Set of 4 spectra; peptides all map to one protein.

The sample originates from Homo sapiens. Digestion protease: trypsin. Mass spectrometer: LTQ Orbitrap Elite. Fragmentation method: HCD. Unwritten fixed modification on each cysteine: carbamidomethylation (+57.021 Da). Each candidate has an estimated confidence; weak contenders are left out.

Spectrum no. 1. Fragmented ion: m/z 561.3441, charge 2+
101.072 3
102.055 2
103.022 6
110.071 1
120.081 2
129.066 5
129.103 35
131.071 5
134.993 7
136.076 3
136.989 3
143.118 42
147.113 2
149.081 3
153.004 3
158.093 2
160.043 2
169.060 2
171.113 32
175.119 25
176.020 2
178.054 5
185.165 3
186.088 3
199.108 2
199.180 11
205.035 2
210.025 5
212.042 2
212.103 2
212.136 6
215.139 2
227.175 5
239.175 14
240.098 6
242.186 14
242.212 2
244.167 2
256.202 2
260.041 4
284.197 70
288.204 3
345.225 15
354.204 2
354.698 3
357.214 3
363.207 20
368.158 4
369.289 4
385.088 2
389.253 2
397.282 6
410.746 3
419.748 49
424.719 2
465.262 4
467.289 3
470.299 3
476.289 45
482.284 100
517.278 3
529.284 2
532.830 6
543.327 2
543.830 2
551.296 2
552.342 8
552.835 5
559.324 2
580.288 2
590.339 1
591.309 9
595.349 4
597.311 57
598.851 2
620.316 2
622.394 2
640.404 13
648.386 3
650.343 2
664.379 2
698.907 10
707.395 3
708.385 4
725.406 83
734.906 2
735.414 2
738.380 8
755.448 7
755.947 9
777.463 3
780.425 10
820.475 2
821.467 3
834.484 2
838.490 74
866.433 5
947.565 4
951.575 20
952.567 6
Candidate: GLILKDHGIR
Estimated confidence: secure
Peak assignments: 482.284 = y4+, 725.406 = y6+, 838.490 = y7+, 284.197 = b3+, 597.311 = y5+, 419.748 = y7++, 476.289 = y8++, 143.118 = a2+, 171.113 = b2+, 175.119 = y1+, 363.207 = y6++, 951.575 = y8+, 345.225 = y3+, 242.186 = int. LK, 640.404 = b6+, 199.180 = int. LI-CO, 552.342 = precursor-H2O++, 532.830 = y9++, 397.282 = b4+, 552.835 = precursor-NH3++, 227.175 = int. LI, 369.289 = a4+, 465.262 = y4-NH3+, 708.385 = y6-NH3+, 947.565 = b9+, 821.467 = y7-NH3+, 288.204 = y2+, 357.214 = int. LKD, 467.289 = y8-H2O++, 777.463 = b7+, 410.746 = y7-H2O++, 707.395 = y6-H2O+, 470.299 = int. ILKD, 580.288 = y5-NH3+, 158.093 = y1-NH3+, 820.475 = y7-H2O+, 834.484 = b8+, 354.204 = y6-H2O++, 256.202 = a3+, 622.394 = b6-H2O+, 110.071 = H immonium

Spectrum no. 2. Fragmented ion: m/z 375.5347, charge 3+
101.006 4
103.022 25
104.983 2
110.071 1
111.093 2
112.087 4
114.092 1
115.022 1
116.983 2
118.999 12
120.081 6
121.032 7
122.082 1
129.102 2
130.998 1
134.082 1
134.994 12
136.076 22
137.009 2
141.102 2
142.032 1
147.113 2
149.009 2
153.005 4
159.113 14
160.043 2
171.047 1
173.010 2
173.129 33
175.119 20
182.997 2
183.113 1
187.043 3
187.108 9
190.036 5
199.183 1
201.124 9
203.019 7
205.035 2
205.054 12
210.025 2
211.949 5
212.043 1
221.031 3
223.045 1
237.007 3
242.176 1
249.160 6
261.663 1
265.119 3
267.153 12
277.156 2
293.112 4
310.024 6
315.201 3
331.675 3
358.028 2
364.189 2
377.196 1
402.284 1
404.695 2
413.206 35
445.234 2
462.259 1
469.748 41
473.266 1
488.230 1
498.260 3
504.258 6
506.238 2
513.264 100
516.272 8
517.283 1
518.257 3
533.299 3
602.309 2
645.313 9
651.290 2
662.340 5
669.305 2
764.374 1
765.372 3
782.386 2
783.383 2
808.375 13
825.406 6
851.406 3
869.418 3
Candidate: VSIYEAMRR
Estimated confidence: secure
Peak assignments: 513.264 = y8++, 469.748 = y7++, 413.206 = y6++, 173.129 = int. SI-CO, 136.076 = Y immonium, 175.119 = y1+, 159.113 = a2+, 808.375 = y6-NH3+, 267.153 = y4++, 201.124 = int. SI, 187.108 = b2+, 516.272 = y4-NH3+, 504.258 = y8-H2O++, 249.160 = int. IY-CO, 825.406 = y6+, 662.340 = y5+, 112.087 = R-NH3 immonium, 293.112 = int. YE, 533.299 = y4+, 265.119 = int. YE-CO, 331.675 = y5++, 404.695 = y6-NH3++, 445.234 = y3-NH3+, 364.189 = int. SIY, 277.156 = int. IY, 462.259 = y3+, 488.230 = int. EAMR, 183.113 = int. SI-H2O

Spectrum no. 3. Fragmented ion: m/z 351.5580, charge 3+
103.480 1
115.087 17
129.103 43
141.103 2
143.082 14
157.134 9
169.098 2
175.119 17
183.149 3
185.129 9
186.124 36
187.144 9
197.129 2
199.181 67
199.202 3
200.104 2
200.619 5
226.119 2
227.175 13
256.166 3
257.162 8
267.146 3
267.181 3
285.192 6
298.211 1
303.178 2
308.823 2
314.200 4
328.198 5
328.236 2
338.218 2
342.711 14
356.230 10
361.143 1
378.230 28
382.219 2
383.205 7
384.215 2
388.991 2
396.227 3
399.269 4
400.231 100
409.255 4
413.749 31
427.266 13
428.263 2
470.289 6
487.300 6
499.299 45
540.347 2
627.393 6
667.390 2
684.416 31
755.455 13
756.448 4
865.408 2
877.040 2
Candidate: LLAAGKVPQR
Estimated confidence: secure
Peak assignments: 400.231 = y3+, 199.181 = a2+, 499.299 = y4+, 186.124 = int. GK, 413.749 = y8++, 684.416 = y6+, 378.230 = y7++, 115.087 = int. AA-CO, 175.119 = y1+, 342.711 = y6++, 143.082 = int. AA, 227.175 = b2+, 755.455 = y7+, 356.230 = int. AGKV, 185.129 = int. LA, 157.134 = int. LA-CO, 257.162 = int. AGK, 383.205 = y3-NH3+, 285.192 = int. GKV, 627.393 = y5+, 470.289 = y9++, 328.198 = int. AAGK, 200.619 = y3++, 314.200 = y5++, 256.166 = int. LAA, 226.119 = int. PQ, 303.178 = y2+, 667.390 = y6-NH3+, 382.219 = y3-H2O+, 200.104 = int. AAG, 197.129 = int. VP, 298.211 = b3+

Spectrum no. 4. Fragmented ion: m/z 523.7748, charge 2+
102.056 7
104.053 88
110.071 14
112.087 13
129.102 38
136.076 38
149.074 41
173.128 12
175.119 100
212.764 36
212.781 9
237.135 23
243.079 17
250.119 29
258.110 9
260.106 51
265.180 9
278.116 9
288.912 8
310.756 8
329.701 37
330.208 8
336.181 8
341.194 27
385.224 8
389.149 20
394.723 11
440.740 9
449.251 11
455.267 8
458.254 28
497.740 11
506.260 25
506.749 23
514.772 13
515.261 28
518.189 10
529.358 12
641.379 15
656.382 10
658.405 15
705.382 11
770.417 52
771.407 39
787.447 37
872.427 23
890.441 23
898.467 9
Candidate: MQEEVVRR
Estimated confidence: secure
Peak assignments: 175.119 = y1+, 104.053 = M immonium, 770.417 = y6-NH3+, 260.106 = b2+, 787.447 = y6+, 329.701 = y5++, 515.261 = precursor-NH3++, 458.254 = y7++, 872.427 = b7+, 389.149 = b3+, 243.079 = b2-NH3+, 641.379 = y5-NH3+, 658.405 = y5+, 514.772 = precursor-H2O++, 112.087 = R-NH3 immonium, 529.358 = y4+, 449.251 = y7-H2O++, 518.189 = b4+, 258.110 = int. QE, 898.467 = y7-NH3+, 265.180 = y4++, 385.224 = y6-H2O++, 102.056 = E immonium

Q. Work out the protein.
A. Plectin (PLEC, Q15149).